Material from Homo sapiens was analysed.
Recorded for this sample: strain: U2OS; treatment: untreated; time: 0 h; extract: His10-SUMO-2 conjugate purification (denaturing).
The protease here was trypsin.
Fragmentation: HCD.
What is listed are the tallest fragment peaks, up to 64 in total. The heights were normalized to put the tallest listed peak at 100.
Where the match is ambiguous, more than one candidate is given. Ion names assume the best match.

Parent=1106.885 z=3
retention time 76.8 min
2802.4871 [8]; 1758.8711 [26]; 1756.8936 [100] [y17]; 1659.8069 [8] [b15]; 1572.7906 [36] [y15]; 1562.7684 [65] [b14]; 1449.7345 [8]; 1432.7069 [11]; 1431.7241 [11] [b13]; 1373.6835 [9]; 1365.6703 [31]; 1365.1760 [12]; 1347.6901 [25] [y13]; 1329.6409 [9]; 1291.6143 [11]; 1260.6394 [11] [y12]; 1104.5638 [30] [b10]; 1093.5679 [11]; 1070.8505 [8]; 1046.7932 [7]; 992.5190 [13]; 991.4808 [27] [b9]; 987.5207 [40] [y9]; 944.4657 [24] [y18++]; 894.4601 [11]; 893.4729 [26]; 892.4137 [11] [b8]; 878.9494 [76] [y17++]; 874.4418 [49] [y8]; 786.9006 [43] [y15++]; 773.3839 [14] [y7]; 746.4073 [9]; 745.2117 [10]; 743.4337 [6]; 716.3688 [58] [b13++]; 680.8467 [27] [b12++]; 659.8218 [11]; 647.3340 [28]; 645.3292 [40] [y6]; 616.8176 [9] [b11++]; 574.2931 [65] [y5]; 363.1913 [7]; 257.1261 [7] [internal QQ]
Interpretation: LPNHDTN(deam)VVIQQAMPSPQSSSVITQAPSTNR - tentative, 50%; LPN(deam)HDTNVVIQQAMPSPQSSSVITQAPSTNR - tentative, 45%
The site of the modification is ambiguous.
Organism: Homo sapiens; Precursor neutral mass: 3317.633 Da